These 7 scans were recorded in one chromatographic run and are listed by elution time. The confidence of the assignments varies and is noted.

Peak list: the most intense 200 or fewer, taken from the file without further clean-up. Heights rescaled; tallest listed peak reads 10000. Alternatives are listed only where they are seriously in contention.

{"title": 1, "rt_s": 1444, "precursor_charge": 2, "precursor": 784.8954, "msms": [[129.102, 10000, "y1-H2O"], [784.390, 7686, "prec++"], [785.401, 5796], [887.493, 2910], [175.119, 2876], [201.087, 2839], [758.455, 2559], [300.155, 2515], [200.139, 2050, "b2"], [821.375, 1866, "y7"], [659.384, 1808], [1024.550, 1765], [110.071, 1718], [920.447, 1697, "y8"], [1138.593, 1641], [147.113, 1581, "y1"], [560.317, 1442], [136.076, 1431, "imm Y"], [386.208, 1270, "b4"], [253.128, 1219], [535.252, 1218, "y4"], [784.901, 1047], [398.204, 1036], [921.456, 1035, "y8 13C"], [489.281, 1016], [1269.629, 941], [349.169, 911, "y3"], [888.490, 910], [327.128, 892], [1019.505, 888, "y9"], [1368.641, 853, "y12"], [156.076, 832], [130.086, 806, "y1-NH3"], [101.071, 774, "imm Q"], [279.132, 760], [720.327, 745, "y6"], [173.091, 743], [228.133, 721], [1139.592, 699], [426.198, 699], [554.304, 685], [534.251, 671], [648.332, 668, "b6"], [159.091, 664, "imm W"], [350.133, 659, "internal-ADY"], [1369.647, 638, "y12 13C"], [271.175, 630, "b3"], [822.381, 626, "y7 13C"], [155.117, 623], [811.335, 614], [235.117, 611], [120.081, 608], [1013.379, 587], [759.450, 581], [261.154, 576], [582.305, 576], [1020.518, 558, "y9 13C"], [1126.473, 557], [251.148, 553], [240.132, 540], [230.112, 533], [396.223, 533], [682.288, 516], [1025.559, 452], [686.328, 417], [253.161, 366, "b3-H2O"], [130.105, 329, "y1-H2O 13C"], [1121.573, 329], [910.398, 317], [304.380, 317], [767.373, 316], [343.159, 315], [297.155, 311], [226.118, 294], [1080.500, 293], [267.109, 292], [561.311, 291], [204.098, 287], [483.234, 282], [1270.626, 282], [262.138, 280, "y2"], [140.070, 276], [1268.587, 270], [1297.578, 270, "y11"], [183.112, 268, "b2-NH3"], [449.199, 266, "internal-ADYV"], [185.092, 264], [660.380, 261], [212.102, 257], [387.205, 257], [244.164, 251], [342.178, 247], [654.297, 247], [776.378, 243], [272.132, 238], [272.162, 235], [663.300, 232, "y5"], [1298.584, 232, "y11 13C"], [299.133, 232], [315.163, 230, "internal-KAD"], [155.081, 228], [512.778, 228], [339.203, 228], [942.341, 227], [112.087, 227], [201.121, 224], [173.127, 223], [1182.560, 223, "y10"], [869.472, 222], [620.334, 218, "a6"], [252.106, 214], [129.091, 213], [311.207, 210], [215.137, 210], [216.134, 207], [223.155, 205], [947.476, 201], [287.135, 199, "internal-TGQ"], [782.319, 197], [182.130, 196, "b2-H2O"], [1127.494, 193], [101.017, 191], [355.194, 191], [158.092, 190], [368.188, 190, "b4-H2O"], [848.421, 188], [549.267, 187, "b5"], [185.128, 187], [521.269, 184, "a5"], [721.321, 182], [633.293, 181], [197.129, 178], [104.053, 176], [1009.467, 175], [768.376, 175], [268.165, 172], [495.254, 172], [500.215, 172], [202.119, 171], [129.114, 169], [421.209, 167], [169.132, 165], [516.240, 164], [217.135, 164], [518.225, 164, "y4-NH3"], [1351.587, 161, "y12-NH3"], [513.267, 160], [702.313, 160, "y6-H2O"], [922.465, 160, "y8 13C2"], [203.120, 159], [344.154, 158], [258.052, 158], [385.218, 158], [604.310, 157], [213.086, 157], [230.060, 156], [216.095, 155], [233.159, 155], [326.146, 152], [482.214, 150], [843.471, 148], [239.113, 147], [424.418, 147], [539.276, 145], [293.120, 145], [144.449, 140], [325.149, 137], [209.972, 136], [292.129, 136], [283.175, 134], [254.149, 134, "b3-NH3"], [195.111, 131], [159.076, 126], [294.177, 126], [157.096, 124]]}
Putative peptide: AKADYVVTGQWSDK picked at isotope +1
Certainty: 99%
Next best: -
Residues the ladder does not order: A1-K2

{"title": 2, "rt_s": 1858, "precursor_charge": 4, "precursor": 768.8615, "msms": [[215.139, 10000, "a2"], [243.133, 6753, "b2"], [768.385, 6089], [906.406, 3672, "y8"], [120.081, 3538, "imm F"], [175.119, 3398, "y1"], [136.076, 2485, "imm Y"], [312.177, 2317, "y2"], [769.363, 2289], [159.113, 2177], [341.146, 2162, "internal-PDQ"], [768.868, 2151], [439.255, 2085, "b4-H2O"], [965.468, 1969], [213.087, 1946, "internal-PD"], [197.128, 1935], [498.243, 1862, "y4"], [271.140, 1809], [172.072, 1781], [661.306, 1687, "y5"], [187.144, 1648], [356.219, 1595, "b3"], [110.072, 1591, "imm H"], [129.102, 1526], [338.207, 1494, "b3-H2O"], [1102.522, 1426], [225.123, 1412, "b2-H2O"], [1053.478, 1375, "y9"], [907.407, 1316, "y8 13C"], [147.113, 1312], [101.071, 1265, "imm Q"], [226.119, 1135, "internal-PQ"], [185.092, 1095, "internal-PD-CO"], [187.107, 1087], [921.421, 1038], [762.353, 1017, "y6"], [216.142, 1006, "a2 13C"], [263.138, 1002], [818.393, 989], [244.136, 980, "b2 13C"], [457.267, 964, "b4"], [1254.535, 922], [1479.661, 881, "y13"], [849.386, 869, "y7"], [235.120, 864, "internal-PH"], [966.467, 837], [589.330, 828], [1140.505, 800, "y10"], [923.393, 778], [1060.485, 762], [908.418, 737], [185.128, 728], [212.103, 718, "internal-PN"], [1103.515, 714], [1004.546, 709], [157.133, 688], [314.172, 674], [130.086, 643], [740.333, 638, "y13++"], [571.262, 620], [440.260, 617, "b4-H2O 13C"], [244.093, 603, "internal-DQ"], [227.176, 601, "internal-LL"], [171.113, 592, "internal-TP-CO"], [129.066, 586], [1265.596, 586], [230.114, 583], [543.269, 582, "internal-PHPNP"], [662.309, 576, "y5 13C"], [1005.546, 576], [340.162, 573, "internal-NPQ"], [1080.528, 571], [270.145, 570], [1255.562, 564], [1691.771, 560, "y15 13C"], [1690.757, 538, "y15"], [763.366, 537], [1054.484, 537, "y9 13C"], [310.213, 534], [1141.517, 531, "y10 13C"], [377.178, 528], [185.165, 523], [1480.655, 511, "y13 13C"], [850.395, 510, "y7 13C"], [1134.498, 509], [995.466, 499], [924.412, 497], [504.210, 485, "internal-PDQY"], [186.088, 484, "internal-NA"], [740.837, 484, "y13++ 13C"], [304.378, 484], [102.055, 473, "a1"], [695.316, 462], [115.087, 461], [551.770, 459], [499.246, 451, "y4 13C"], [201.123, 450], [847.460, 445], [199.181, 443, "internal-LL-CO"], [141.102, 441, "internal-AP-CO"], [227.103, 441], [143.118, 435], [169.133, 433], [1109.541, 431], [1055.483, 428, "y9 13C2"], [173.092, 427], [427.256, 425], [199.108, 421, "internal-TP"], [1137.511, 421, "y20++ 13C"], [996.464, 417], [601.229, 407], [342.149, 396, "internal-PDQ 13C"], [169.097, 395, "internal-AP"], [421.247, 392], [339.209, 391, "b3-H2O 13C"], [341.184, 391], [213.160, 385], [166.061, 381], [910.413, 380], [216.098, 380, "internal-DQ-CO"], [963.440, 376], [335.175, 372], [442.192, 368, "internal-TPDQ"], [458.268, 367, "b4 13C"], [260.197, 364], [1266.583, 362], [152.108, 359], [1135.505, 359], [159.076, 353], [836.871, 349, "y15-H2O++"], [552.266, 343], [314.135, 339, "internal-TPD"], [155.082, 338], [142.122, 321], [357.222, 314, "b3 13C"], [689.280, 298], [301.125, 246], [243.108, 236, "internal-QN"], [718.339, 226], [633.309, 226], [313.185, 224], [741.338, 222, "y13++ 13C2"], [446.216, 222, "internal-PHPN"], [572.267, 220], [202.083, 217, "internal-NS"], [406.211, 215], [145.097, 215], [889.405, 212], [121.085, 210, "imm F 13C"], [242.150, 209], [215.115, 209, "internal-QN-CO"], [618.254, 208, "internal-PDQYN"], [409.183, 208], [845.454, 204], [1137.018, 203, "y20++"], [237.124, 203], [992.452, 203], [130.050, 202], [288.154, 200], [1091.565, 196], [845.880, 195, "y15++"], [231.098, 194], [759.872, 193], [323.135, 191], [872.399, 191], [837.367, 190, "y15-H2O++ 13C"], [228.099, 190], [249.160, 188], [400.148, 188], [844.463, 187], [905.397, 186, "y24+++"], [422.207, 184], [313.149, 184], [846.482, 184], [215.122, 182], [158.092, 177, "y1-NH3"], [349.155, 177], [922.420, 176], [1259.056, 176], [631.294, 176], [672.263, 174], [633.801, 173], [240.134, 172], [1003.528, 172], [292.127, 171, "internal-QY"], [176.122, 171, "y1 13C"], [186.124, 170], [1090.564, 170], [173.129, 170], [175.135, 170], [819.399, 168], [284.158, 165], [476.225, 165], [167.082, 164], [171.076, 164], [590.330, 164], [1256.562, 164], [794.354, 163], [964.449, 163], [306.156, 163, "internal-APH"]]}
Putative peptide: ELLTPDQYNAPHPNPQNSFGSTYGEHR picked at isotope +3
Certainty: 90%
Next best: ELLTPDQYN(deam)APHPNPQNSFGSTYGEHR picked at isotope +2 [5%]
Residues the ladder does not order: E1-L2, P5-Q7, Y8-H12, P13-N14, P15-N17, G24-E25

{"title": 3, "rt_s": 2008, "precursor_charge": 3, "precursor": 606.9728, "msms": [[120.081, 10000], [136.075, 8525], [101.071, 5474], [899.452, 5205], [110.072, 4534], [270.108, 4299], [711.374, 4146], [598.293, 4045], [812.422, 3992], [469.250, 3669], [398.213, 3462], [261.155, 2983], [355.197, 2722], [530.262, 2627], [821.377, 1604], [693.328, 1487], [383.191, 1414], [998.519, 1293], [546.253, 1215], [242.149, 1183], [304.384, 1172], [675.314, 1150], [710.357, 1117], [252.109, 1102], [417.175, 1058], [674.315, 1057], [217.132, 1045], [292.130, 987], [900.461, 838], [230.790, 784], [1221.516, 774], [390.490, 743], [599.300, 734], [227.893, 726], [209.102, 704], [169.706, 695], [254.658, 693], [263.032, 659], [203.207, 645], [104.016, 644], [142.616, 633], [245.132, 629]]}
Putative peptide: no reliable match

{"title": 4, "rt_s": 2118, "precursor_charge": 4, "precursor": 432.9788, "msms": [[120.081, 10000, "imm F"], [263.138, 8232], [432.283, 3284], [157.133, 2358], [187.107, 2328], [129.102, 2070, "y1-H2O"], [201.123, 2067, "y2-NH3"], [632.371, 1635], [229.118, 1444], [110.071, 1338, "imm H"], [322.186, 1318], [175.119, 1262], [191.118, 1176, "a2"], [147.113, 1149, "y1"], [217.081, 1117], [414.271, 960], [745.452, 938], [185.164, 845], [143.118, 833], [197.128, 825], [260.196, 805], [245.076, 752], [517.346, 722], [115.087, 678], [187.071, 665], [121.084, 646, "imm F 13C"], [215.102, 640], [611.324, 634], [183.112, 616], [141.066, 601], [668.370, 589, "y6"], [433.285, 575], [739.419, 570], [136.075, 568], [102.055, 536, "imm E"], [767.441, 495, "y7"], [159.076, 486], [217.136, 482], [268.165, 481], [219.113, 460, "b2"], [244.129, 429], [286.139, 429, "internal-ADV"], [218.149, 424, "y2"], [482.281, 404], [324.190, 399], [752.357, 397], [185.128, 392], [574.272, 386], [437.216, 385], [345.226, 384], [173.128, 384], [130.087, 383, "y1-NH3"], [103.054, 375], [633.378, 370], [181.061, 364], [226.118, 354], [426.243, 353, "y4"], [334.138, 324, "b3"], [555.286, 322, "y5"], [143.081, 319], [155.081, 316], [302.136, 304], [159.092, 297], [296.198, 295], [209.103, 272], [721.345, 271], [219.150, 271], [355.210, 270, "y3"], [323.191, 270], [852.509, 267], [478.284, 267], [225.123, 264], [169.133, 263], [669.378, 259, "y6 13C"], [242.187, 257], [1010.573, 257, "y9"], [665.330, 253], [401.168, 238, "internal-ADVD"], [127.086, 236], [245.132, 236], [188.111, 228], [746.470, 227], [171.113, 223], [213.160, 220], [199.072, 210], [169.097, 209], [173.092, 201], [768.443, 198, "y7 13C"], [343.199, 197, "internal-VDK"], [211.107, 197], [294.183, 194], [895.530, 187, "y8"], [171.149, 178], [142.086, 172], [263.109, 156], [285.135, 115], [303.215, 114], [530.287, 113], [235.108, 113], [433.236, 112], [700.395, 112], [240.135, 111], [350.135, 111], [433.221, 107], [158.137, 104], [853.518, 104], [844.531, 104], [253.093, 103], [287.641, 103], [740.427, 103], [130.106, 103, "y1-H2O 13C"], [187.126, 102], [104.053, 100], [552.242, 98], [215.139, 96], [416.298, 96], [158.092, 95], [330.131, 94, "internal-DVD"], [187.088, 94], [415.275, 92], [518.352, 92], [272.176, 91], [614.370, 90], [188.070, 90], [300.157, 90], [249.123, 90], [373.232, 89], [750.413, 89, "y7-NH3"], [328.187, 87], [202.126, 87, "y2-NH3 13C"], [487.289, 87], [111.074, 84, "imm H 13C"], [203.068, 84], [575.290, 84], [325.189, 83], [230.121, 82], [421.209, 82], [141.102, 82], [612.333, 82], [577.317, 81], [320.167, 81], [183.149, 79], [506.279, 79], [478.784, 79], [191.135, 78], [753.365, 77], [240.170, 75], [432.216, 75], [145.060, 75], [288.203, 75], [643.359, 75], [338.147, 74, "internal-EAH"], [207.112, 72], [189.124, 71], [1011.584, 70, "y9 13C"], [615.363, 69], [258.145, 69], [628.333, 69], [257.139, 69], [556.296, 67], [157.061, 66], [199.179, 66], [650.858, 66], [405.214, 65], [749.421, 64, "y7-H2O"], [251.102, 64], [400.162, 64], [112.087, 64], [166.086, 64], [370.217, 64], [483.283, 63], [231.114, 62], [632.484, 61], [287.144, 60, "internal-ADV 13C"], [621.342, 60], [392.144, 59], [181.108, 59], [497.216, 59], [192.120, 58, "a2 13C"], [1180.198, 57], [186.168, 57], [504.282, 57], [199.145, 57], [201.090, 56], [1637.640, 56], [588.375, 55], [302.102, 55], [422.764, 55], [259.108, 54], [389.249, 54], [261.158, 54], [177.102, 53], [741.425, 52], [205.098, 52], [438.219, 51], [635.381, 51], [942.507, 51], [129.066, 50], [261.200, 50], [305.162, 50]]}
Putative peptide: FADVDAVDKVIEAHAK picked at isotope +1
Certainty: 99%
Next best: -
Residues the ladder does not order: F1-A2, V4-V7

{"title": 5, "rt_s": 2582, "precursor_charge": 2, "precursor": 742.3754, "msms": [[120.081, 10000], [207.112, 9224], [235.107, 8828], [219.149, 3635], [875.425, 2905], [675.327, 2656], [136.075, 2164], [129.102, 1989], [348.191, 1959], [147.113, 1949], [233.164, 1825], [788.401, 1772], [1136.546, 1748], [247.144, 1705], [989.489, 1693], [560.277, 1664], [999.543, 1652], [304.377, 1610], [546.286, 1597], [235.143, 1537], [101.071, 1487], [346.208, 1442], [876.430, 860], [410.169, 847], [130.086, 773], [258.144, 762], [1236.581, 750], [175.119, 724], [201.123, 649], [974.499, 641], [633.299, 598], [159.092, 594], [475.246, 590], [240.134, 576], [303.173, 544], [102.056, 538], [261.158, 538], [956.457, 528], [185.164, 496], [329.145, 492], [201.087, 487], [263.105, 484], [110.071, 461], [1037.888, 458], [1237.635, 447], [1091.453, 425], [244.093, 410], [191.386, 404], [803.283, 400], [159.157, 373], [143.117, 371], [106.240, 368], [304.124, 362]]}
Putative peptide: not identified

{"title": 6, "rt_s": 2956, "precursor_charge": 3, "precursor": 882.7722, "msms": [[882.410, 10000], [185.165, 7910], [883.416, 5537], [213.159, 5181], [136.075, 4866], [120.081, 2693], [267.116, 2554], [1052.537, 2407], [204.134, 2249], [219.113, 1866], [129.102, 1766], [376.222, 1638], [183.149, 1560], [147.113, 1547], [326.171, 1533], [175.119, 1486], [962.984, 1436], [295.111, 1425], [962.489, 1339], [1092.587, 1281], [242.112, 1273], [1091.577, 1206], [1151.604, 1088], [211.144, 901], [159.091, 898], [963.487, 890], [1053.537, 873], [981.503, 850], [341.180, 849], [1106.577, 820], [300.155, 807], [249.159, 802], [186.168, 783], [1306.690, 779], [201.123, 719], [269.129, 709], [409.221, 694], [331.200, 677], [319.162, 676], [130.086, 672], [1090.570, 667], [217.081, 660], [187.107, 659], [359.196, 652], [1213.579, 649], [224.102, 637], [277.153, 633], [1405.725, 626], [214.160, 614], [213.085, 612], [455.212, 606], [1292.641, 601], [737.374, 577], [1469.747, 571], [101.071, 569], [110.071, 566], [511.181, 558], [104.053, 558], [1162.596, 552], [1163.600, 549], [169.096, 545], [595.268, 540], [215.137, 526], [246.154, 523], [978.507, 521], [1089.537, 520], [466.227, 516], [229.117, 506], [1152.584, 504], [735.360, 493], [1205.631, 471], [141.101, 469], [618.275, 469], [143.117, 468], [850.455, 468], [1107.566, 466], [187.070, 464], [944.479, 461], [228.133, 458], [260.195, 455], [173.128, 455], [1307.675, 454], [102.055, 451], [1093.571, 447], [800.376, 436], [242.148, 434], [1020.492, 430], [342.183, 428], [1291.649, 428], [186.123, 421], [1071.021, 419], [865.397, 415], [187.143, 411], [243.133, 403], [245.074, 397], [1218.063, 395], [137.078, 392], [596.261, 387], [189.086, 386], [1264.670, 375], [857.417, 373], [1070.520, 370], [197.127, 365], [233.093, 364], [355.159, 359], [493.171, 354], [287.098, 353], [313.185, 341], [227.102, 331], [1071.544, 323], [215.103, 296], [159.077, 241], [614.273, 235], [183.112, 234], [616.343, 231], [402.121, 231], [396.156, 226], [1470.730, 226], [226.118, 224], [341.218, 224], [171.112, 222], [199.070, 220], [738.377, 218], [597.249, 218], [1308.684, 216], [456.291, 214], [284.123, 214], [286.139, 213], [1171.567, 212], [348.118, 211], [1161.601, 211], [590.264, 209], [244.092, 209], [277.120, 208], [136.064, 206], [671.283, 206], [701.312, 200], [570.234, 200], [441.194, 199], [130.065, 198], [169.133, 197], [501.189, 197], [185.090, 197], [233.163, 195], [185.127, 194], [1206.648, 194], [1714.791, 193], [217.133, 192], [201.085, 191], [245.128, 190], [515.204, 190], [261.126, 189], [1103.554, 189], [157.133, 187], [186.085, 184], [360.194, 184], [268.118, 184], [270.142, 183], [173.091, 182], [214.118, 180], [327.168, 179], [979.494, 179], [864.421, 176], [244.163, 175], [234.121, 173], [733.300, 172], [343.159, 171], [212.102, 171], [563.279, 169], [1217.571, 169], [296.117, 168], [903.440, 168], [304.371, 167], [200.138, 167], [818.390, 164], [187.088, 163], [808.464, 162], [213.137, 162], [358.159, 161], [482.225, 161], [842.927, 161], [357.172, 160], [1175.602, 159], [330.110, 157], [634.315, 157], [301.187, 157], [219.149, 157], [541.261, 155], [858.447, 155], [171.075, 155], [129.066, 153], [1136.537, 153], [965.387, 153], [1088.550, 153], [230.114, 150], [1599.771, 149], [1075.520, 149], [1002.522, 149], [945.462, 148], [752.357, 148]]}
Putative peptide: unidentified

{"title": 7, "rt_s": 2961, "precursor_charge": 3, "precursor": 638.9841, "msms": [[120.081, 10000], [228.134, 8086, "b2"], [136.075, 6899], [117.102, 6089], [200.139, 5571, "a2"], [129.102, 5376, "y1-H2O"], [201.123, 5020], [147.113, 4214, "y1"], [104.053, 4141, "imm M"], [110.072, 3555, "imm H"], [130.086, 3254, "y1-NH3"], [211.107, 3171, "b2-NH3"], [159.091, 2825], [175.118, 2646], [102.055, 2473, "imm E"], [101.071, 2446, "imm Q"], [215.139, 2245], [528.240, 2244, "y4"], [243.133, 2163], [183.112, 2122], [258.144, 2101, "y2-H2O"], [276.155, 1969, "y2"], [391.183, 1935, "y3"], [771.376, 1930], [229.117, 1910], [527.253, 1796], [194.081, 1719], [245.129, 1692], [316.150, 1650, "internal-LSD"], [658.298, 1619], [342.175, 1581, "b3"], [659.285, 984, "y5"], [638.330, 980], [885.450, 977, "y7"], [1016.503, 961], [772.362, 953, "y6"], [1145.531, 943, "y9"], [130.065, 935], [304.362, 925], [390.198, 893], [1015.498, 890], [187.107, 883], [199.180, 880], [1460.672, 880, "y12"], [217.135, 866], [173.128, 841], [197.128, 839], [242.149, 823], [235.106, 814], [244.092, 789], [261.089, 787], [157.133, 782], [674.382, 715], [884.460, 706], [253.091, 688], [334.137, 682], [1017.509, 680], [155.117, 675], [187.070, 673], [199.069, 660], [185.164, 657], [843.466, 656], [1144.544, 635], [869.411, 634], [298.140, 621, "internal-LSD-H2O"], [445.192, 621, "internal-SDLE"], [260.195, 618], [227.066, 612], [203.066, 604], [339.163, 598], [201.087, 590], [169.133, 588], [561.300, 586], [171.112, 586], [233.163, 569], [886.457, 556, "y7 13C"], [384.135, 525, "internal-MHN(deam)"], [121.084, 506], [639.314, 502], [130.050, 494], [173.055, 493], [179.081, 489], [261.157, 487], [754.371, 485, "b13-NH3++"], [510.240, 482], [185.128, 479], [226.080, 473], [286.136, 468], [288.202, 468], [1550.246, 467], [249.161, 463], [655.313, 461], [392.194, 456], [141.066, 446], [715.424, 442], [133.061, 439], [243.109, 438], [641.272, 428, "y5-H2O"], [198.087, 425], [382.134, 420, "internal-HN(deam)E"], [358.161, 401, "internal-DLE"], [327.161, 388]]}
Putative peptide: VQNLSDLEMLLMHN(deam)EK
Certainty: 60%
Next best: VQNLSDLEMLLMHNEK picked at isotope +1 [15%]; none of these [25%]

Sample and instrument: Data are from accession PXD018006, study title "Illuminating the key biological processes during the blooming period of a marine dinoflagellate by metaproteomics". Taxonomy: Prorocentrum donghaiense. Trypsin digestion, Strata-X C18 desalting, high-pH reversed-phase fractionation into 10 fractions, each analysed twice by nano-LC-MS/MS on a Q Exactive HF, data-dependent top-30 acquisition, label-free. Conditions of this sample: material: cells (field phytoplankton); setting: coastal sea, dinoflagellate bloom area; extract: tryptic peptides, high-pH reversed-phase fraction. Proteolysis: trypsin. Instrument: Q Exactive HF, HCD.